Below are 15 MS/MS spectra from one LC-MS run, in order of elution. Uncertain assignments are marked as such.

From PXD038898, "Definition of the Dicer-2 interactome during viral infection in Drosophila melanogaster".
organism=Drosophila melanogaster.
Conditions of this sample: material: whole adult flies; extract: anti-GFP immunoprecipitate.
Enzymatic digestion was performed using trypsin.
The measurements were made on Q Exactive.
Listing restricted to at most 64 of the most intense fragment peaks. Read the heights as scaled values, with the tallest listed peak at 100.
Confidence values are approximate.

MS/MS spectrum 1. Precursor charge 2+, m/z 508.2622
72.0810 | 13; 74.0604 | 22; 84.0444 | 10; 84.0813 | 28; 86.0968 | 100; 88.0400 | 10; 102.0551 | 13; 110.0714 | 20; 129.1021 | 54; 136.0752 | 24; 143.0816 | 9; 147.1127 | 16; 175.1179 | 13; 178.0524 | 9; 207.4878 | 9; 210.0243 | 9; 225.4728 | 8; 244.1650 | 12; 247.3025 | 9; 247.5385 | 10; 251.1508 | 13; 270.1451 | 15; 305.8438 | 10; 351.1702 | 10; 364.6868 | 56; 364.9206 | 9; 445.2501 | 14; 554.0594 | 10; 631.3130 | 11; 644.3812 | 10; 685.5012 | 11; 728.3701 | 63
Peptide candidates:
1) SSLPADQAAR, probability 0.90
Modified residues: none
Backbone bonds with an ion: 4 of 9
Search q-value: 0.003
Precursor neutral mass: 1014.510 Da
Order not shown by the fragments: S1-L3, A5-D6, Q7-A9
Ion assignments:
175.1179: y1
445.2501: y4
631.3130: y6
728.3701: y7
364.6868: y7^2+
270.1451: b3-H2O
143.0816: internal AA
84.0444: imm. Q-NH3
86.0968: imm. L/I
88.0400: imm. D

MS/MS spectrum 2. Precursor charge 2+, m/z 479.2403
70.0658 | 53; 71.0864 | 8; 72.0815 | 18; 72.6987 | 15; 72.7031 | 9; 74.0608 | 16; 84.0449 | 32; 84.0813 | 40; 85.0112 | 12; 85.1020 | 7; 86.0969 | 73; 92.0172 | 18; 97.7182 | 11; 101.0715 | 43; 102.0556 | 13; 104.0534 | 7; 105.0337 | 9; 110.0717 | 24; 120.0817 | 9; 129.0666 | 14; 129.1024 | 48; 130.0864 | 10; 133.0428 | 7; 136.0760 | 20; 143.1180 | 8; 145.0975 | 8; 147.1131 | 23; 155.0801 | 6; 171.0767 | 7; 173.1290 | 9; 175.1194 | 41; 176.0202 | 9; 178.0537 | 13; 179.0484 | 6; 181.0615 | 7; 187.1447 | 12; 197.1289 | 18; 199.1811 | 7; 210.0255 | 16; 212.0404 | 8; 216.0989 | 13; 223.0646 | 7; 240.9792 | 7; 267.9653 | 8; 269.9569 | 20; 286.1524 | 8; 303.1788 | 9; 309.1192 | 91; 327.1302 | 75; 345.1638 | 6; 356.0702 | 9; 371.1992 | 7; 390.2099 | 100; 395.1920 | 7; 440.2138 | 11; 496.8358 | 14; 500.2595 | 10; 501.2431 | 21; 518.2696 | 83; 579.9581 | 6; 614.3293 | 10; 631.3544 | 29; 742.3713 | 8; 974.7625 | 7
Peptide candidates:
1) [Gln->pyro-Glu]-QSQLQSQR, probability 0.99
Modified residues: cyclisation to pyroglutamate on the N-terminus
Backbone bonds with an ion: 5 of 7
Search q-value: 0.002
Precursor neutral mass: 956.466 Da
Order not shown by the fragments: Q1-Q3
Ion assignments:
175.1194: y1
303.1788: y2
390.2099: y3
518.2696: y4
631.3544: y5
327.1302: b3
440.2138: b4
286.1524: y2-NH3
500.2595: y4-H2O
501.2431: y4-NH3
614.3293: y5-NH3
181.0615: b2-H2O
309.1192: b3-H2O
84.0449: a1
171.0767: a2
216.0989: internal SQ
86.0969: imm. L/I
101.0715: imm. Q

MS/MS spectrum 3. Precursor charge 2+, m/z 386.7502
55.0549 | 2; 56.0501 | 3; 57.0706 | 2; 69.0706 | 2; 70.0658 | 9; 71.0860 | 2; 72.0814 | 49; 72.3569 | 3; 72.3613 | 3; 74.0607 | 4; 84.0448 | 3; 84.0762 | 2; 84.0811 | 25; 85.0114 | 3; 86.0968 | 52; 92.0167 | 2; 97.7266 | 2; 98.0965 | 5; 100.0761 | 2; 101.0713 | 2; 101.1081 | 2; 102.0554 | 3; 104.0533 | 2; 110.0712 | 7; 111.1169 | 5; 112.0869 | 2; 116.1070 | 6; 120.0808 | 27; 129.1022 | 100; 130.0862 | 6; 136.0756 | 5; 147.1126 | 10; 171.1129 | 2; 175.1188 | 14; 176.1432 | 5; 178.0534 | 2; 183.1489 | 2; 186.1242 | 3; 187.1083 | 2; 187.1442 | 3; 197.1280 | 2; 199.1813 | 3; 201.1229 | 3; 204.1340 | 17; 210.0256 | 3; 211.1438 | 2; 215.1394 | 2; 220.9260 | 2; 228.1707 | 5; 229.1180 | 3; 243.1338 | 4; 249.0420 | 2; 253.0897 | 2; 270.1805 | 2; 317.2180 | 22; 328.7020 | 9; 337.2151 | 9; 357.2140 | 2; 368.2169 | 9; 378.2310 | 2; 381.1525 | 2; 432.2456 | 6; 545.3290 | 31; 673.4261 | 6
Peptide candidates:
1) VKLDIGK, probability 0.99
Modified residues: none
Backbone bonds with an ion: 6 of 6
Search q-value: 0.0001
Precursor neutral mass: 771.486 Da
Order not shown by the fragments: none
Ion assignments:
147.1126: y1
204.1340: y2
317.2180: y3
432.2456: y4
545.3290: y5
673.4261: y6
337.2151: y6^2+
228.1707: b2
129.1022: y1-H2O
130.0862: y1-NH3
186.1242: y2-H2O
187.1083: y2-NH3
328.7020: y6-NH3^2+
211.1438: b2-NH3
171.1129: internal IG
201.1229: internal LD-CO
229.1180: internal LD
357.2140: internal KLD
72.0814: imm. V
84.0811: imm. K-NH3
86.0968: imm. L/I
101.1081: imm. K

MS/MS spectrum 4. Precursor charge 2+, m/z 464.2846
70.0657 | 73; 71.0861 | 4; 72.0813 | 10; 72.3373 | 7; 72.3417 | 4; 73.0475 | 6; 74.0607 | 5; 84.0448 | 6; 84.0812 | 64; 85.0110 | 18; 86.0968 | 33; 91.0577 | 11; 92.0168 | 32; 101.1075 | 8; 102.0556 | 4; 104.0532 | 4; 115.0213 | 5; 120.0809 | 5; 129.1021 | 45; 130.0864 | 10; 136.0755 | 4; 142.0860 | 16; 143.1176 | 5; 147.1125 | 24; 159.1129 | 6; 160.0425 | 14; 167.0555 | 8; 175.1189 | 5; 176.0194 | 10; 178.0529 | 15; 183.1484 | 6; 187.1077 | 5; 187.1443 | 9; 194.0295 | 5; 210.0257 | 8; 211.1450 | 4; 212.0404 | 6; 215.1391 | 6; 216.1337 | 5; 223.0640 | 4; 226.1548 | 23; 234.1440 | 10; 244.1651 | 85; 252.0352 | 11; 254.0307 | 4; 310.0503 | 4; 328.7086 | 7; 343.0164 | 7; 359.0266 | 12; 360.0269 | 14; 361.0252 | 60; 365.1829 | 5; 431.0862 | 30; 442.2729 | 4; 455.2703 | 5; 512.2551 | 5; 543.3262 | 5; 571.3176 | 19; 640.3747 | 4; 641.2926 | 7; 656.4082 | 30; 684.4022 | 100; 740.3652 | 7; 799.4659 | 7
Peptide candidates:
1) TLREALPK, probability 0.95
Modified residues: none
Backbone bonds with an ion: 4 of 7
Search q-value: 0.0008
Precursor neutral mass: 926.555 Da
Order not shown by the fragments: T1-L2, R3-A5
Ion assignments:
147.1125: y1
244.1651: y2
215.1391: b2
571.3176: b5
684.4022: b6
129.1021: y1-H2O
130.0864: y1-NH3
226.1548: y2-H2O
74.0607: a1
187.1443: a2
543.3262: a5
656.4082: a6
70.0657: imm. P
84.0448: imm. E-H2O
84.0812: imm. K-NH3
86.0968: imm. L/I
101.1075: imm. K
102.0556: imm. E

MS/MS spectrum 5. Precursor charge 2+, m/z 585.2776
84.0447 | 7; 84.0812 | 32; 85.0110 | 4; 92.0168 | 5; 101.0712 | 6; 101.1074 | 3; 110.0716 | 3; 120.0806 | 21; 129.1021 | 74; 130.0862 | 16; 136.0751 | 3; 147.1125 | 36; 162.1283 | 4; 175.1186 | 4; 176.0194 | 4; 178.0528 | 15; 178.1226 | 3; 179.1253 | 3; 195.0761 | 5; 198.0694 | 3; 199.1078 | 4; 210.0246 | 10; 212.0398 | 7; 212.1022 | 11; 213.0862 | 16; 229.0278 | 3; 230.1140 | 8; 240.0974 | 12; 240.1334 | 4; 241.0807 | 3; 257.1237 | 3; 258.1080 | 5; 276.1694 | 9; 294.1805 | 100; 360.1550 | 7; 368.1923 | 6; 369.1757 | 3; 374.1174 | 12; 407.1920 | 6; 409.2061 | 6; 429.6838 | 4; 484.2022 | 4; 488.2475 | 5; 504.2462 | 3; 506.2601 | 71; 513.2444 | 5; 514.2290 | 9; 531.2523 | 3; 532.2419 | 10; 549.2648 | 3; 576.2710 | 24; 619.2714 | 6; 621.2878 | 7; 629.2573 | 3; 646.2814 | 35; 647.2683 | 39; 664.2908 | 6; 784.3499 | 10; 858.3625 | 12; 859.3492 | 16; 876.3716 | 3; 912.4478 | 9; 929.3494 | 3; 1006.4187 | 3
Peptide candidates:
1) QEKYDPDFK, probability 0.99
Modified residues: none
Backbone bonds with an ion: 7 of 8
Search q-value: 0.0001
Precursor neutral mass: 1168.541 Da
Order not shown by the fragments: Q1-E2
Ion assignments:
147.1125: y1
294.1805: y2
409.2061: y3
506.2601: y4
621.2878: y5
784.3499: y6
912.4478: y7
258.1080: b2
549.2648: b4
664.2908: b5
876.3716: b7
129.1021: y1-H2O
130.0862: y1-NH3
276.1694: y2-H2O
488.2475: y4-H2O
240.0974: b2-H2O
241.0807: b2-NH3
368.1923: b3-H2O
369.1757: b3-NH3
531.2523: b4-H2O
532.2419: b4-NH3
646.2814: b5-H2O
647.2683: b5-NH3
858.3625: b7-H2O
859.3492: b7-NH3
429.6838: b7-H2O^2+
1006.4187: b8-NH3
101.0712: a1
230.1140: a2
576.2710: precursor-H2O^2+
213.0862: internal DP
360.1550: internal PDF
407.1920: internal KYD
504.2462: internal KYDP
84.0447: imm. E-H2O
84.0812: imm. K-NH3
101.1074: imm. K
120.0806: imm. F
136.0751: imm. Y

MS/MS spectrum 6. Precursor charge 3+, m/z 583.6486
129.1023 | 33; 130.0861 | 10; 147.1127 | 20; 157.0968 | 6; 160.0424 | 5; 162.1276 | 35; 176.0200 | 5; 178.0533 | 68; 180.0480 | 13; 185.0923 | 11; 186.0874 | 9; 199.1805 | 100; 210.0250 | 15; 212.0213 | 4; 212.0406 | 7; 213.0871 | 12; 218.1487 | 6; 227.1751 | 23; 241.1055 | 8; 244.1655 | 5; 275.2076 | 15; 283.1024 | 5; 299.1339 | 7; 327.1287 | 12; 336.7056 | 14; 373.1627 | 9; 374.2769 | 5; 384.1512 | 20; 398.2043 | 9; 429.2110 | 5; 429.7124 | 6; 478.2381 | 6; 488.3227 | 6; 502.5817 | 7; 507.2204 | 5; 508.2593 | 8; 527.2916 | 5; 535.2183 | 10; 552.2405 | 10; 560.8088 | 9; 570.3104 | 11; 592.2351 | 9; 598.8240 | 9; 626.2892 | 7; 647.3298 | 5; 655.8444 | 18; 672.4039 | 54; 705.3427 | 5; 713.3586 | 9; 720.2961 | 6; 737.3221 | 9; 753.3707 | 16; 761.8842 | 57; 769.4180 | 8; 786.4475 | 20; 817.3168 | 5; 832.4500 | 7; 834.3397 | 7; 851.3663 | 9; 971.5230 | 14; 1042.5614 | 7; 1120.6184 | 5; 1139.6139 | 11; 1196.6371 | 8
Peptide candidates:
1) IIPDNGPAGQNPSNVKK, probability 0.99
Modified residues: none
Backbone bonds with an ion: 13 of 16
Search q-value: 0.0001
Precursor neutral mass: 1747.924 Da
Order not shown by the fragments: G9-Q10, P12-S13
Ion assignments:
147.1127: y1
275.2076: y2
374.2769: y3
488.3227: y4
672.4039: y6
336.7056: y6^2+
786.4475: y7
971.5230: y9
1042.5614: y10
1139.6139: y11
570.3104: y11^2+
1196.6371: y12
598.8240: y12^2+
655.8444: y13^2+
713.3586: y14^2+
761.8842: y15^2+
508.2593: y15^3+
227.1751: b2
129.1023: y1-H2O
130.0861: y1-NH3
769.4180: y7-NH3
647.3298: y13-NH3^2+
753.3707: y15-NH3^2+
199.1805: a2
157.0968: internal PS-CO
185.0923: internal PS
186.0874: internal GQ
213.0871: internal PD
299.1339: internal NPS
327.1287: internal PDN
384.1512: internal PDNG
398.2043: internal PSNV
552.2405: internal PDNGPA

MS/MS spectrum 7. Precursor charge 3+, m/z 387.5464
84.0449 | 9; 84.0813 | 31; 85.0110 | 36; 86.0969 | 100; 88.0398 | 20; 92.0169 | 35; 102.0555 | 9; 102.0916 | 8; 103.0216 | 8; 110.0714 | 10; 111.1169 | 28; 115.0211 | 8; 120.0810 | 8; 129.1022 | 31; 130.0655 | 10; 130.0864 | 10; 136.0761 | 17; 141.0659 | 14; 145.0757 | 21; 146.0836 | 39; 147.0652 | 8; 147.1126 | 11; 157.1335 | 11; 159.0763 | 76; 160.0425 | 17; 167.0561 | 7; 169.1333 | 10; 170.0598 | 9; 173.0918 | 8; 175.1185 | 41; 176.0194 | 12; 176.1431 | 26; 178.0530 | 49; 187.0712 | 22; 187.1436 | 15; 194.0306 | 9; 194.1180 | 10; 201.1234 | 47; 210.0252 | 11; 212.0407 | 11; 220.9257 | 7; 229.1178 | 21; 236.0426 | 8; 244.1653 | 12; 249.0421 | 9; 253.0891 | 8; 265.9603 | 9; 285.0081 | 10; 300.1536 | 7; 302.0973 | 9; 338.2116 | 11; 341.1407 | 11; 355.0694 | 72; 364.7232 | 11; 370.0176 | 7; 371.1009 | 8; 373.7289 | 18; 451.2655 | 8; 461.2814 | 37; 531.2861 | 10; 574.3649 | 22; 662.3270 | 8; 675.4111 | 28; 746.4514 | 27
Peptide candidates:
1) DADLATISAKR, probability 0.99
Modified residues: none
Backbone bonds with an ion: 7 of 10
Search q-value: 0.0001
Precursor neutral mass: 1159.617 Da
Order not shown by the fragments: D1-A2, S8-K10
Ion assignments:
175.1185: y1
461.2814: y4
574.3649: y5
675.4111: y6
338.2116: y6^2+
746.4514: y7
373.7289: y7^2+
187.0712: b2
302.0973: b3
364.7232: y7-H2O^2+
88.0398: a1
159.0763: a2
300.1536: internal ADL
84.0813: imm. K-NH3
86.0969: imm. L/I

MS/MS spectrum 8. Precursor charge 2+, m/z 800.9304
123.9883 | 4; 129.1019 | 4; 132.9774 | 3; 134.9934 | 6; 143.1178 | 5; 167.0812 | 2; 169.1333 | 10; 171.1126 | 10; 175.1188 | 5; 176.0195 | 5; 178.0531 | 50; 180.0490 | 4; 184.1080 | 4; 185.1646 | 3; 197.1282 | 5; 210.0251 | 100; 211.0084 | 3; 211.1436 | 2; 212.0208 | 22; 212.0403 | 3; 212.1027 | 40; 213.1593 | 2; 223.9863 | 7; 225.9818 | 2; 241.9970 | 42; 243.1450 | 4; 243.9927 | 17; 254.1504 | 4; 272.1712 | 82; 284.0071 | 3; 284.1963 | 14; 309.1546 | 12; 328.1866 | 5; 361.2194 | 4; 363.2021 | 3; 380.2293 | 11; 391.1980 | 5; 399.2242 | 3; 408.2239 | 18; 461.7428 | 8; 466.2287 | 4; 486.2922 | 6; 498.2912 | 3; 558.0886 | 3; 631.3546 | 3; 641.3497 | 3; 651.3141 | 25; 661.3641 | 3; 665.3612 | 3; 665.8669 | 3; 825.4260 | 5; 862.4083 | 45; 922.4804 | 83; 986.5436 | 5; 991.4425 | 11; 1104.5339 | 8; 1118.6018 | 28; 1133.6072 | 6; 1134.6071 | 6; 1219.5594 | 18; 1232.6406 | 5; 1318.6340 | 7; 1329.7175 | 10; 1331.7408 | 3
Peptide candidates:
1) ASLPNPVPPPLMDPR, probability 0.99
Modified residues: none
Backbone bonds with an ion: 7 of 14
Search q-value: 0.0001
Precursor neutral mass: 1599.846 Da
Order not shown by the fragments: A1-L3, P6-V7, P9-D13
Ion assignments:
175.1188: y1
272.1712: y2
825.4260: y7
922.4804: y8
461.7428: y8^2+
1118.6018: y10
1232.6406: y11
665.3612: y12^2+
254.1504: b3-H2O
466.2287: b5-NH3
661.3641: b7-H2O
309.1546: internal PNP
408.2239: internal PNPV
651.3141: internal PPPLMD
665.8669: y12^2+ M+1
Apparently also in the isolation window: AVLVDLEPGTMDSVR [z=2] - b2 171.1126, b3 284.1963, y3 361.2194, b5 498.2912, y8 862.4083, y10 1104.5339, y11 1219.5594, y12 1318.6340

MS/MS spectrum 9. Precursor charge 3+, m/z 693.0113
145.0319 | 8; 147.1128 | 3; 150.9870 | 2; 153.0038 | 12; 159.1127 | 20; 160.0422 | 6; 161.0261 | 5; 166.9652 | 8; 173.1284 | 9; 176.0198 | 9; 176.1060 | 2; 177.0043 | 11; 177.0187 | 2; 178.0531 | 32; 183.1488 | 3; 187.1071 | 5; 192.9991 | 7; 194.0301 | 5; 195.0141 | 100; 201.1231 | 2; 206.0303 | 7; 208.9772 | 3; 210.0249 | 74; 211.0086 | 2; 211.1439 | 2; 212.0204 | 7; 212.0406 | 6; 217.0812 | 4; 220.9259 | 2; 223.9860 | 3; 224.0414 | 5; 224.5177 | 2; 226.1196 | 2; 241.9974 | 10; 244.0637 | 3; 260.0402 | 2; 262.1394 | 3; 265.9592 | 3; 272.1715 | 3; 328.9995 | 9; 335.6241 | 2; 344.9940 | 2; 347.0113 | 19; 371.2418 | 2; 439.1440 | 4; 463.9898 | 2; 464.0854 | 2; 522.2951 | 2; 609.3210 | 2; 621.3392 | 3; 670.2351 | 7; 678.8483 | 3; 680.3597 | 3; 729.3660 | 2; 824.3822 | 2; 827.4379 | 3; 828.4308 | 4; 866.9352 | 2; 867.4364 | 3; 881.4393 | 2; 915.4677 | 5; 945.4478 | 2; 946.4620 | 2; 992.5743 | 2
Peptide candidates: not identified
Precursor neutral mass: 2076.012 Da

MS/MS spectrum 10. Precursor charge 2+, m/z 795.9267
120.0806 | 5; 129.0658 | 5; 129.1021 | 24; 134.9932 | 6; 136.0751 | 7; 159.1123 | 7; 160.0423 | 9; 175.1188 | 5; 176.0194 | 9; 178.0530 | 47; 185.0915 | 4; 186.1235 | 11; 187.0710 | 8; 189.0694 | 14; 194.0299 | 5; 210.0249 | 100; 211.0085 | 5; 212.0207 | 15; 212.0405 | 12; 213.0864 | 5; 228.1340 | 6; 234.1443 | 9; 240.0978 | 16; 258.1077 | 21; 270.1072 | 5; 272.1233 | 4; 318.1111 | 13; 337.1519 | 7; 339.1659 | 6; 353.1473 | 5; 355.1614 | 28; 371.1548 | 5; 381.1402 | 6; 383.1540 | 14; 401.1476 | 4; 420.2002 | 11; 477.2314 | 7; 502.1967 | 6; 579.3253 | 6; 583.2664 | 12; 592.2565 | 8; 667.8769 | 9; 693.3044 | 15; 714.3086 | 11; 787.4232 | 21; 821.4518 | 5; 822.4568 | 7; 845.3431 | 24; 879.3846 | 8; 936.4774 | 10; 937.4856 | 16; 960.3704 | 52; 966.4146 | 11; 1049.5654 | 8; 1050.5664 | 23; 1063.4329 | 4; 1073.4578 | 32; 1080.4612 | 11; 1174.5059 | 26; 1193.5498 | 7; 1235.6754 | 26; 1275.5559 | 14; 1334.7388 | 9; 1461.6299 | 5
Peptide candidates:
1) EQVGKIDEIFGTVR, probability 0.90
Modified residues: none
Backbone bonds with an ion: 6 of 13
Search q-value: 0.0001
Precursor neutral mass: 1589.839 Da
Order not shown by the fragments: E1-Q2, V3-K5, E8-I9, F10-V13
Ion assignments:
175.1188: y1
579.3253: y5
821.4518: y7
936.4774: y8
1049.5654: y9
258.1077: b2
240.0978: b2-H2O
339.1659: b3-H2O
120.0806: imm. F
Apparently also in the isolation window: MGETTIDMMYGGMR [z=2] - b2 189.0694, b3 318.1111, y4 420.2002, y5 583.2664, y6 714.3086, y7 845.3431, y8 960.3704, y9 1073.4578, y10 1174.5059, y11 1275.5559

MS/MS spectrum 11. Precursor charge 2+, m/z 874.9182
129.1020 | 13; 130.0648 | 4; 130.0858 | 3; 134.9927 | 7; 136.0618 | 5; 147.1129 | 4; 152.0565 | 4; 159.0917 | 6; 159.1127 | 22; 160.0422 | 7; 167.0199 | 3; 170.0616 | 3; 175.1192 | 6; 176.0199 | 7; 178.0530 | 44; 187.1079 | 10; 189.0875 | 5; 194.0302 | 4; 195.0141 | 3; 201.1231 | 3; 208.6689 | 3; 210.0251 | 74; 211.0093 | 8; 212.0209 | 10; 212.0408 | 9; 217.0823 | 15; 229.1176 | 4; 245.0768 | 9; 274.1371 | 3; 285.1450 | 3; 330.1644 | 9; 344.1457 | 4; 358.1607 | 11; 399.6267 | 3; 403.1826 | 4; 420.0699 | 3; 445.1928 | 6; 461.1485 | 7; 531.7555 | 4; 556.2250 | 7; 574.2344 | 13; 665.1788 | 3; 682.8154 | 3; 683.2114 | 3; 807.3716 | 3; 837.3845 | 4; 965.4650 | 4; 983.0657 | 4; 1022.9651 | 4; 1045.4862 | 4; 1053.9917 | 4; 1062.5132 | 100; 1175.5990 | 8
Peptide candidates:
1) TDIDEIPGALC[Carbamidomethyl]GFQGR, probability 0.90
Modified residues: carbamidomethylation on C11
Backbone bonds with an ion: 7 of 15
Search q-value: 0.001
Precursor neutral mass: 1747.822 Da
Order not shown by the fragments: T1-D2, G8-G15
Ion assignments:
175.1192: y1
965.4650: y9
1062.5132: y10
531.7555: y10^2+
1175.5990: y11
217.0823: b2
330.1644: b3
445.1928: b4
574.2344: b5
1045.4862: y10-NH3
556.2250: b5-H2O
189.0875: a2
344.1457: internal DID
358.1607: internal IDE

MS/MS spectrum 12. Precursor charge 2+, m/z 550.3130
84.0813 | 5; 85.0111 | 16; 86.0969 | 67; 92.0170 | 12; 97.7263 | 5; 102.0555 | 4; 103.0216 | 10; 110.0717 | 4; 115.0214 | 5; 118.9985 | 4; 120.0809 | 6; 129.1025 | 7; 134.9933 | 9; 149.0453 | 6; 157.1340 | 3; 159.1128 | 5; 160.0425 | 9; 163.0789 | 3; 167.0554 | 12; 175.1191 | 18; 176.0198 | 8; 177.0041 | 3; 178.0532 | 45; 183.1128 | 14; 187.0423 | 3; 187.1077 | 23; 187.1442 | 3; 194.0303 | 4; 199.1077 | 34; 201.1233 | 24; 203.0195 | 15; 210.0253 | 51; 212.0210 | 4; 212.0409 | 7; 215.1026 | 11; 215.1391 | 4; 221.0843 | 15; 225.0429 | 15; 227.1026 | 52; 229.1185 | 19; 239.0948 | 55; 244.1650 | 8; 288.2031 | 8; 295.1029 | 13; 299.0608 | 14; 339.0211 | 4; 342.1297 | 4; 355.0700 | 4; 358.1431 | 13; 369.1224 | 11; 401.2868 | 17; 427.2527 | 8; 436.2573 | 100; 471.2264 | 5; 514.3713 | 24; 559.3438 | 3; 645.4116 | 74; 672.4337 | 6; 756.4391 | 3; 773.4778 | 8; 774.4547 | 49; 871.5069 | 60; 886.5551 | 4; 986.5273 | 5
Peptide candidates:
1) LDPEMILLR, probability 0.99
Modified residues: none
Backbone bonds with an ion: 8 of 8
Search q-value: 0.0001
Precursor neutral mass: 1098.611 Da
Order not shown by the fragments: none
Ion assignments:
175.1191: y1
288.2031: y2
401.2868: y3
514.3713: y4
645.4116: y5
774.4547: y6
871.5069: y7
436.2573: y7^2+
986.5273: y8
229.1185: b2
756.4391: y6-H2O
427.2527: y7-H2O^2+
201.1233: a2
199.1077: internal PE-CO
227.1026: internal PE
342.1297: internal DPE
358.1431: internal PEM
471.2264: internal PEMI
86.0969: imm. L/I
102.0555: imm. E

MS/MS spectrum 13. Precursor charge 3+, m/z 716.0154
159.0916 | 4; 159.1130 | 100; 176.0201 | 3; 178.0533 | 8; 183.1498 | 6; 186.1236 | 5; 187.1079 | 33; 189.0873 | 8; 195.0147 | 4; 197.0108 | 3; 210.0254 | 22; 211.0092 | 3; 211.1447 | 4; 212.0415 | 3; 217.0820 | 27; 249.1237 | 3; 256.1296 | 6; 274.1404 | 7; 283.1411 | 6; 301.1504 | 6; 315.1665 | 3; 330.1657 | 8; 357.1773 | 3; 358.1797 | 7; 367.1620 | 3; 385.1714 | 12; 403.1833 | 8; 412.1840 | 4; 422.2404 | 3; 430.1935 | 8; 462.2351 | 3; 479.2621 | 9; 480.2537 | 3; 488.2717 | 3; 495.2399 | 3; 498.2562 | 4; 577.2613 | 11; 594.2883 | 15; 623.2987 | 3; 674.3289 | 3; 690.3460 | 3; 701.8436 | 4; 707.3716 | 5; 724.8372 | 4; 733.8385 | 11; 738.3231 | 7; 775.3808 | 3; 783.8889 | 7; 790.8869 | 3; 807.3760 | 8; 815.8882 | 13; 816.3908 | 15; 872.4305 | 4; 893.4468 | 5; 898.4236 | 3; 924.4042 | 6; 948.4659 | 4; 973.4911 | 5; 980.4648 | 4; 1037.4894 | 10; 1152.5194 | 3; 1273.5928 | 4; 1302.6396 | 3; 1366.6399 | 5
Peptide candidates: unassigned
Precursor neutral mass: 2145.024 Da

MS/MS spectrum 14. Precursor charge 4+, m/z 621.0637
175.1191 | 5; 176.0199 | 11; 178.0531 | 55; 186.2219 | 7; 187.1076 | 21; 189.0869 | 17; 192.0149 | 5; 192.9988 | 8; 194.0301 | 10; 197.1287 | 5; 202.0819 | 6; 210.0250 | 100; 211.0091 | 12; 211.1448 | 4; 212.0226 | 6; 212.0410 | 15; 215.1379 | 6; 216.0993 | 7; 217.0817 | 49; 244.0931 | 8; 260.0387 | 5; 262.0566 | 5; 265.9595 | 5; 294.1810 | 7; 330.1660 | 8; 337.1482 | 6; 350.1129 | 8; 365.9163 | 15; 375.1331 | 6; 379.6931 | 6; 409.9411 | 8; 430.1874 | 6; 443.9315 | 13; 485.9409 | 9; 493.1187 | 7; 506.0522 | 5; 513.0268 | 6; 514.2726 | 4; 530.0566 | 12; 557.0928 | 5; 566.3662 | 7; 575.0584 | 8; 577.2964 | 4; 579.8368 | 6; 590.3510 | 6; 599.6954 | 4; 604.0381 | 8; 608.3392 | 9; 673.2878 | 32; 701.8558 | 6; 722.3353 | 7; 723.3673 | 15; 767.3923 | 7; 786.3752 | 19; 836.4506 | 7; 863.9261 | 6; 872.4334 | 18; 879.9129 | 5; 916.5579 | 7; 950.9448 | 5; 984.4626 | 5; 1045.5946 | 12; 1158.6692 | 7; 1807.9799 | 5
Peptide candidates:
1) TREGNDLYNEMIEGGVISLKDK, probability 0.90
Modified residues: none
Backbone bonds with an ion: 6 of 21
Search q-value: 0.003
Precursor neutral mass: 2480.226 Da
Order not shown by the fragments: T1-D6, Y8-M11, G14-I17, S18-K22
Ion assignments:
590.3510: y5
916.5579: y9
1045.5946: y10
1158.6692: y11
579.8368: y11^2+
673.2878: b6
337.1482: b6^2+
786.3752: b7
187.1076: y3-NH3^2+

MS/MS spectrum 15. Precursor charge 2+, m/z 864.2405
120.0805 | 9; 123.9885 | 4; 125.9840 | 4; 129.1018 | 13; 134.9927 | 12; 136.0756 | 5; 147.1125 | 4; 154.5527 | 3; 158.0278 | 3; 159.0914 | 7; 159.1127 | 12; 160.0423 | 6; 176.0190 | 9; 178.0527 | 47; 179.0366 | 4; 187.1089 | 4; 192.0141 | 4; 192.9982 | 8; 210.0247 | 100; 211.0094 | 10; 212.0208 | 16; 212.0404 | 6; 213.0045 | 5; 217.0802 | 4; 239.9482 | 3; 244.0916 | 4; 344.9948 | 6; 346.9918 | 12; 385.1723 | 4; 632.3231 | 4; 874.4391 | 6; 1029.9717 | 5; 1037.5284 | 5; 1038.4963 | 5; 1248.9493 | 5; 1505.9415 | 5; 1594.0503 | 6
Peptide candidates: unknown
Precursor neutral mass: 1726.466 Da